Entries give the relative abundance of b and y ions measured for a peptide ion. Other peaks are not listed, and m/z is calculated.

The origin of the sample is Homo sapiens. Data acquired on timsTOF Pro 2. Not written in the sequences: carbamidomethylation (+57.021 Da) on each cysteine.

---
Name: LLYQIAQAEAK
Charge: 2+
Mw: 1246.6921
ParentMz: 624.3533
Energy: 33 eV
masses: [227.18,418.23,617.33,858.47,730.41]
heights: [100,55,35,27,14]
label: ["b2","y4","y6","y8","y7"]

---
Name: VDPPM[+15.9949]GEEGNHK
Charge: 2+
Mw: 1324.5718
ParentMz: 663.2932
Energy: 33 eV
masses: [556.24,584.28,1111.48,455.24,1014.43]
heights: [100,12,10,9,9]
label: ["b5","y5","y10","y4","y9"]

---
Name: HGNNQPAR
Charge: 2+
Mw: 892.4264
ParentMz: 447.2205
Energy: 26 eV
masses: [756.37,699.35,585.31,551.23,343.21,719.32,648.28,309.13,471.27,423.17]
heights: [100,37,35,29,25,19,16,14,13,7]
label: ["y7","y6","y5","b5","y3","b7","b6","b3","y4","b4"]

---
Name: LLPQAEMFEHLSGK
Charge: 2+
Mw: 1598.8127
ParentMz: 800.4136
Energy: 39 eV
masses: [541.31,291.17,652.37,1148.54,404.25,817.42]
heights: [100,77,52,44,28,14]
label: ["y5","y3","b6","y10","y4","y7"]

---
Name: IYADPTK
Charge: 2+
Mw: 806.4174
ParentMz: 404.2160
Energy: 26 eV
masses: [345.21,531.28,694.34,460.24,277.15,248.16,463.22]
heights: [100,82,63,35,28,21,7]
label: ["y3","y5","y6","y4","b2","y2","b4"]

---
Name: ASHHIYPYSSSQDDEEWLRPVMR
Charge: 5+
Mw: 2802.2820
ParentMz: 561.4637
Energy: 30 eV
masses: [723.35,543.80,479.28,528.75,608.32,386.24,665.83,830.89,572.26,787.38,709.34,969.46,502.28,615.78,403.70,1056.49,546.28]
heights: [100,97,83,82,79,78,72,67,62,56,49,46,44,43,36,28,15]
label: ["y11 2+","y8 2+","y7 2+","b9 2+","y9 2+","y6 2+","y10 2+","y13 2+","b10 2+","y12 2+","b6","b8","y4","b11 2+","b7 2+","b9","b5"]

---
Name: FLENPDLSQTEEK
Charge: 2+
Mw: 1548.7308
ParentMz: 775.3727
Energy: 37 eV
masses: [504.25,390.20,261.16,721.34,506.25,716.32,276.16,601.30,1046.50,1145.55,405.20,916.44,949.45,1160.54,1289.59,634.30,834.42]
heights: [100,67,60,58,45,43,39,36,31,21,19,19,19,10,10,9,9]
label: ["b4","b3","b2","y6","y4","b6","y2","b5","y9","b10","y3","b8","y8","y10","y11","y5","y7"]

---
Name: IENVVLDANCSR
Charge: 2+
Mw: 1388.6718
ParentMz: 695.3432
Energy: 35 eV
masses: [607.26,722.29,357.18,835.37,262.15,243.13,934.44,456.25,422.18,555.31,668.40,536.22,1033.51,1147.55]
heights: [100,91,88,74,69,66,60,51,42,32,28,26,24,24]
label: ["y5","y6","b3","y7","y2","b2","y8","b4","y3","b5","b6","y4","y9","y10"]